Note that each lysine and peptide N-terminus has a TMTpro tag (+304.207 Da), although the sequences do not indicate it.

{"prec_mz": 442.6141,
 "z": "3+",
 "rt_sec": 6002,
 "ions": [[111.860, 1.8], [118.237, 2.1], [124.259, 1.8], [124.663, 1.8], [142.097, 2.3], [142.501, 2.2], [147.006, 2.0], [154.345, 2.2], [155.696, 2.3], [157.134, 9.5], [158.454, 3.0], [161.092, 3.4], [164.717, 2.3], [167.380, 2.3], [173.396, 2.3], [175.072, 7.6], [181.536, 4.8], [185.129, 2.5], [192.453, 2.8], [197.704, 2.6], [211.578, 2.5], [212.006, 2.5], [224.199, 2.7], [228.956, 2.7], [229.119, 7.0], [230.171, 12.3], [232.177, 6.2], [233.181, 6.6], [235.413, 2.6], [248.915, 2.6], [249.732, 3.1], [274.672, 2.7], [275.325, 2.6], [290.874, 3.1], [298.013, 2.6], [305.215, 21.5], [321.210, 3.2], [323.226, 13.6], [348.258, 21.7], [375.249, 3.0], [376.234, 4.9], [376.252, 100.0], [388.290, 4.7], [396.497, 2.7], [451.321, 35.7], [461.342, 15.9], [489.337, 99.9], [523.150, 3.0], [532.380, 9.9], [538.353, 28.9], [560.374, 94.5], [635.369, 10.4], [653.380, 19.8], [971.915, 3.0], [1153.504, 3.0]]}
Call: AIAIDSK
Probability correct: 0.50
Not ruled out: ALALDSK - 0.45
The I/L forms fit the peaks equally well.
Interpreted peaks, taking the likeliest candidate: 157.134 = internal-IA-CO; 185.129 = internal-IA; 229.119 = internal-ID; 305.215 = tag ion; 348.258 = a1+; 376.252 = b1+; 451.321 = y1+; 461.342 = a2+; 489.337 = b2+; 532.380 = a3+; 538.353 = y2+; 560.374 = b3+; 635.369 = y3-H2O+; 653.380 = y3+

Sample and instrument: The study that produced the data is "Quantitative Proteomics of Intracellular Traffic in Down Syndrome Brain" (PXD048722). Material from Mus musculus was analysed. Experimental condition: strain: Ts65Dn x B6C3F1 offspring; material: cerebral cortex synaptic fraction; extract: Triton-insoluble synaptic fraction. Protein digestion was performed with trypsin. Measurements were performed with Orbitrap Fusion as the instrument.